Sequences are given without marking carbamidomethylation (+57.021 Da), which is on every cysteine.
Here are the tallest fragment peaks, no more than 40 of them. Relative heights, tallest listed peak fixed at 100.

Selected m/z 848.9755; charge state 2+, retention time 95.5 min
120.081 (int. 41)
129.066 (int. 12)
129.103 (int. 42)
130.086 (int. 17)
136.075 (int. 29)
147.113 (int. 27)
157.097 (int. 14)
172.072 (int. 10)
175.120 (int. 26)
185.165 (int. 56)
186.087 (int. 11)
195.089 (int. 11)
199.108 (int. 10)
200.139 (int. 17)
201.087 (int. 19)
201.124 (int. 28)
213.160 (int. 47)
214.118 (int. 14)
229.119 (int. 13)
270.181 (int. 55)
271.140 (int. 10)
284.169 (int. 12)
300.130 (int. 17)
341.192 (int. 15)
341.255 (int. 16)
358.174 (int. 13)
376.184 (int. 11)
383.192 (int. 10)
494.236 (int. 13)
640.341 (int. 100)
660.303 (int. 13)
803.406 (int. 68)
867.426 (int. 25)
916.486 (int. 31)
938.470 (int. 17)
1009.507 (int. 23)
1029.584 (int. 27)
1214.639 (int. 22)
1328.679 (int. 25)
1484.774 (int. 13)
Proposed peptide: IVGVNGQLIYPTTGHK
Reliability: near certain, 99%
PTMs: none | Chemical formula: C77H125N21O22 | Theoretical neutral mass: 1695.9308 Da | Error: +3.3 ppm | Explained intensity: 71% | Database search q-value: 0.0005 | From protein: Na(+)/H(+) exchange regulatory cofactor-like protein nrfl-1 (nrfl-1, G5EDM4) | Location: 189-204 | Neutral mass: 1695.936 Da | Residues whose order the peaks leave open: I1-V2, G6-Q7, P11-T13
Peak labels: 129.103 = y1-H2O, 130.086 = y1-NH3, 136.075 = Imm-Y, 147.113 = y1, 157.097 = internal VG, 172.072 = internal NG, 185.165 = a2, 186.087 = internal GQ, 195.089 = internal GH, 199.108 = internal PT, 213.160 = b2, 214.118 = internal VN, 270.181 = b3, 271.140 = internal GVN, 284.169 = y2, 300.130 = internal NGQ, 341.192 = y3, 494.236 = internal PTTGH, 640.341 = y6, 803.406 = y7, 916.486 = y8, 1029.584 = y9, 1214.639 = y11, 1328.679 = y12, 1484.774 = y14
Probable co-eluting peptide: EVFAEIAAPVENSHGK, charge 2, m/z 849.43; its peaks: 229.119 = b2, 376.184 = b3, 867.426 = y8, 938.470 = y9, 1009.507 = y10

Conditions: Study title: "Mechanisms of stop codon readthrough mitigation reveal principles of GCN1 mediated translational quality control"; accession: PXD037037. The study's record names Caenorhabditis elegans and Homo sapiens. The sample was digested using trypsin. Spectra were acquired by HCD fragmentation; the instrument was Q Exactive HF.